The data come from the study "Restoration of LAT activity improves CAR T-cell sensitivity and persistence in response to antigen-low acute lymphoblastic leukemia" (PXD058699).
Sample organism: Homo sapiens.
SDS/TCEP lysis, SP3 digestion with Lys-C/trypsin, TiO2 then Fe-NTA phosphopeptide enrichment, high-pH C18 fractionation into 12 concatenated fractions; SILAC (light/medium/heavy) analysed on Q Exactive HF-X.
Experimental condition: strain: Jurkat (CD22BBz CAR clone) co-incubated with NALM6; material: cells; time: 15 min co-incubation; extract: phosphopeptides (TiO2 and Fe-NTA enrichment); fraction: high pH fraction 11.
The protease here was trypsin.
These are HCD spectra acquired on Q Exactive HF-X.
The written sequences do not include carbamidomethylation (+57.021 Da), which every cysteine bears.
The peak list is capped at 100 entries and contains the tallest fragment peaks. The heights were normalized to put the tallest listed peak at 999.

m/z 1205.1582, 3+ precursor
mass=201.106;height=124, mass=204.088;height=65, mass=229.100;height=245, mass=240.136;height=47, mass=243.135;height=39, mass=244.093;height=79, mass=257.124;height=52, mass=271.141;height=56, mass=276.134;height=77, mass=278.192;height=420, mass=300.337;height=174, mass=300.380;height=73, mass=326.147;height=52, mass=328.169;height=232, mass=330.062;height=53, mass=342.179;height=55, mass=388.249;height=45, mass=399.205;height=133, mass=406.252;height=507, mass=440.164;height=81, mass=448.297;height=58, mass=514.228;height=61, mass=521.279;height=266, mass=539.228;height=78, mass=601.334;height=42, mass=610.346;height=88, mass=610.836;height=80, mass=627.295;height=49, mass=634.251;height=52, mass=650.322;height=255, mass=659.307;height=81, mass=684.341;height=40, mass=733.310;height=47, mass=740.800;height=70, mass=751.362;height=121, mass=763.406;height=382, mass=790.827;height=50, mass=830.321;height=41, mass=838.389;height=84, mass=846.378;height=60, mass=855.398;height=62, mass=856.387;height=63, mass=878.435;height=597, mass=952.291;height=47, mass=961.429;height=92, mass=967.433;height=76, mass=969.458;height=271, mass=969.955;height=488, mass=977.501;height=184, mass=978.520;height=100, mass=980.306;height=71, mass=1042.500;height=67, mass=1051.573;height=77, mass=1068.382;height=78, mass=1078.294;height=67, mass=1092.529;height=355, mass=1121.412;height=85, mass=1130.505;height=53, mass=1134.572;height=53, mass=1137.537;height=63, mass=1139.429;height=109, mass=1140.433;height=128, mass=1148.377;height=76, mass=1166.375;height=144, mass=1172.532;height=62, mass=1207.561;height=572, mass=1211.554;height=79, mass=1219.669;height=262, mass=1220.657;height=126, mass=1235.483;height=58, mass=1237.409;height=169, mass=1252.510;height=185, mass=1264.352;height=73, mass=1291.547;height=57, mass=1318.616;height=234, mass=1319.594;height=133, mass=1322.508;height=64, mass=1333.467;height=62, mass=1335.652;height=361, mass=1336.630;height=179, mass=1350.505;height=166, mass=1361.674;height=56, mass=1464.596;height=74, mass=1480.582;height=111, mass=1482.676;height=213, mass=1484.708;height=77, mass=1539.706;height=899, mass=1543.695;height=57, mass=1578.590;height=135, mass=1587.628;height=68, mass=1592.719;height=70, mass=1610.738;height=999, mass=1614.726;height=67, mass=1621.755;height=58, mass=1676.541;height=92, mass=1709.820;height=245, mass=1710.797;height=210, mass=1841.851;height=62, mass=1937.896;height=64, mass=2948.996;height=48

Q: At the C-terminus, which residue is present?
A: Arginine, i.e. R.

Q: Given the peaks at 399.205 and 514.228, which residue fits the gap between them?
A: gap=115.023; residue=aspartate (D); residue mass=115.027

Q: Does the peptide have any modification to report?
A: Yes, this peptide carries phosphorylation on S6, phosphorylation on S8 and a heavy SILAC label on R33.

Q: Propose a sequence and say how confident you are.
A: AAQQDS(+79.97)DS(+79.97)DGEALGGNPMVAGFQDDVDLEDQPR(+6.02)
Estimated confidence: almost certain

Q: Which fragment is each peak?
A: 201.106 internal-PM-CO | 229.100 internal-PM | 243.135 internal-LE | 244.093 internal-QD | 257.124 internal-QQ | 271.141 b3 | 276.134 internal-FQ | 278.192 y2 | 326.147 internal-GGNP | 328.169 internal-PMV | 342.179 internal-LGGN | 399.205 b4 | 406.252 y3 | 514.228 b5 | 521.279 y4 | 650.322 y5 | 659.307 y11-H2O++ | 763.406 y6 | 855.398 y15++ | 878.435 y7 | 969.458 y17++ | 969.955 y17++ isotope | 977.501 y8 | 980.306 b9-H3PO4 | 1078.294 b9 | 1092.529 y9 | 1166.375 b11-H3PO4 | 1207.561 y10 | 1237.409 b12-H3PO4 | 1264.352 b11 | 1350.505 b13-H3PO4 | 1482.676 y12 | 1539.706 y13 | 1578.590 b16-H3PO4 | 1592.719 y14-H2O | 1610.738 y14 | 1676.541 b16 | 1709.820 y15 | 1937.896 y17

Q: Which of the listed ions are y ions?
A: y2, y3, y4, y5, y6, y7, y8, y9, y10, y12, y13, y14, y15 and y17.